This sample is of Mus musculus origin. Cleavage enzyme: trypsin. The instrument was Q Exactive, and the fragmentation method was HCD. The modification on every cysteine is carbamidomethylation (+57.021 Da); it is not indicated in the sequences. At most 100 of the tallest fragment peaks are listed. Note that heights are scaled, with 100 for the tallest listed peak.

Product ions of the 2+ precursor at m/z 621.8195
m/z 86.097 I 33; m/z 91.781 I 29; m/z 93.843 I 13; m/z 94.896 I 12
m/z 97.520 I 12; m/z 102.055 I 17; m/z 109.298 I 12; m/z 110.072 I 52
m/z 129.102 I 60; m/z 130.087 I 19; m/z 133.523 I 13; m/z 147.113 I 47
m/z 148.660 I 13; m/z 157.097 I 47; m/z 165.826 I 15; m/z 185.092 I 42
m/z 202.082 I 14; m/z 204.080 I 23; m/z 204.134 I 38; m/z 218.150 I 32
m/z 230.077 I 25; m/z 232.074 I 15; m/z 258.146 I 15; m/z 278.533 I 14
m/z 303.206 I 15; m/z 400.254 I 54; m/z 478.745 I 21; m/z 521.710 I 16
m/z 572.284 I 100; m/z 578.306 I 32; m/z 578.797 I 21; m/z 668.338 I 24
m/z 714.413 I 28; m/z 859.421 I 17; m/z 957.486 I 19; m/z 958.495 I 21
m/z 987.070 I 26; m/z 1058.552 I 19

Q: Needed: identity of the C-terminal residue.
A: It is lysine (K).

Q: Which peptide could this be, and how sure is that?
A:
#1 SPTENVNTPVGK - confident, 99%

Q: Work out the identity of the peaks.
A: 129.102 y_1-18 | 400.254 y_4 | 157.097 a_2 | 147.113 y_1 | 185.092 b_2 | 204.134 y_2 | 578.306 y_11^2 | 714.413 y_7 | 958.495 y_9+i | 130.087 y_1-17 | 957.486 y_9 | 1058.552 y_10 | 102.055 imm E | 303.206 y_3 | 258.146 a_3

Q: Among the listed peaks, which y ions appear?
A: y1, y2, y3, y4, y7, y9, y10 and y11.